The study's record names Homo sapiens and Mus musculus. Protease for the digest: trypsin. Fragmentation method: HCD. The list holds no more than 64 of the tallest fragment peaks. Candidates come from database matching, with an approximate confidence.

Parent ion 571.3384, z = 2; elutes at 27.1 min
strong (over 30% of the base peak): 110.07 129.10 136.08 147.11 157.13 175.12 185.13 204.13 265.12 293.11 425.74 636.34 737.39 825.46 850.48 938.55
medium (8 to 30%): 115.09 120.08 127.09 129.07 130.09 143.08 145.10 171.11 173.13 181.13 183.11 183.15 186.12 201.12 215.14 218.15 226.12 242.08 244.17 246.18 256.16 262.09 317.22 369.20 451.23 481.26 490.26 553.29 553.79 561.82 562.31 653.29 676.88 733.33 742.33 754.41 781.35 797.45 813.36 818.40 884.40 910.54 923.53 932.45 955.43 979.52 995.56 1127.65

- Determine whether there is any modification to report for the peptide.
  The answer is no.

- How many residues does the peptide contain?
  11 amino acid residues.

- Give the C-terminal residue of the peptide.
  It is lysine (K).

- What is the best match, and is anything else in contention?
  1) AAREVLNALGK (very strong, 99%)

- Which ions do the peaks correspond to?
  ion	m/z
y(1)	147.11
y(2)	204.13
y(3)	317.22
b(2)	143.08
b(7)	754.41
b(8)	825.46
b(10)	995.56
y(1)-18	129.10
y(1)-17	130.09
y(2)-18	186.12
b(7)-17	737.39
b(7)-17(2+)	369.20
a(2)	115.09

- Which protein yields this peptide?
  Amine oxidase [flavin-containing] A (Maoa, Q64133, Mus musculus), residues 455 to 465.

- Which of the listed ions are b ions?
  b2, b7, b8 and b10.

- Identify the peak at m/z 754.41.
  m/z 754.41 is labelled b(7), which refers to the first 7 residues (AAREVLN), charge 1+.

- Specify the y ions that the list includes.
  y1, y2 and y3.